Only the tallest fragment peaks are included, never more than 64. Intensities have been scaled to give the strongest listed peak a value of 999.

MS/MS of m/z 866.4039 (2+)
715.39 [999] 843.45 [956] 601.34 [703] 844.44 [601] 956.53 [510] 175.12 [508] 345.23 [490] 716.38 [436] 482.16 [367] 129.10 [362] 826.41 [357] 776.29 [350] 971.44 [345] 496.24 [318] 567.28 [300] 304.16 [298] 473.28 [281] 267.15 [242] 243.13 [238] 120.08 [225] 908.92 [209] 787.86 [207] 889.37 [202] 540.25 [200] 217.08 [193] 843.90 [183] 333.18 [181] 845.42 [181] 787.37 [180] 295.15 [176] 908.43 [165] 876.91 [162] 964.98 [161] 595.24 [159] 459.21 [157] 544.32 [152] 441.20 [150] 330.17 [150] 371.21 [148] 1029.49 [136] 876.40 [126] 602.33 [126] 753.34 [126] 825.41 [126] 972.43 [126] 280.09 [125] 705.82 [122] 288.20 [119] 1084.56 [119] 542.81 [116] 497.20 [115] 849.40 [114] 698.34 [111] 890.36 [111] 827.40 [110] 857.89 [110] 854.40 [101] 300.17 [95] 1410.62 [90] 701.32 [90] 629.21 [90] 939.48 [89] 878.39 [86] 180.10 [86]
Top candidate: FFSDC(triox)KIQNGAQGIR (0.80)
Observed mass: 1730.793 Da
Assigned peaks: 120.08 -> imm(F), 175.12 -> y1, 267.15 -> a2, 280.09 -> internal-C(triox)K, 288.20 -> y2, 295.15 -> b2, 345.23 -> y3, 473.28 -> y4, 482.16 -> internal-SDC(triox)K, 497.20 -> b4, 542.81 -> y10^2, 544.32 -> y5, 601.34 -> y6, 715.39 -> y7, 776.29 -> b6, 826.41 -> y8-NH3, 843.45 -> y8, 857.89 -> precursor-NH3^2, 889.37 -> b7, 956.53 -> y9

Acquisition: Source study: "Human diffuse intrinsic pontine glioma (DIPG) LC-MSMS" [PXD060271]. The analysed material came from Homo sapiens. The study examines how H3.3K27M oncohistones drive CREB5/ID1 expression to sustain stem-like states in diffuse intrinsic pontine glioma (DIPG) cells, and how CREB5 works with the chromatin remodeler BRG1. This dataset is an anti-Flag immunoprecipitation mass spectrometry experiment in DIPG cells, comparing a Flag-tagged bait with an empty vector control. The sample was digested using trypsin. Which instrument and fragmentation? Q Exactive HF and HCD.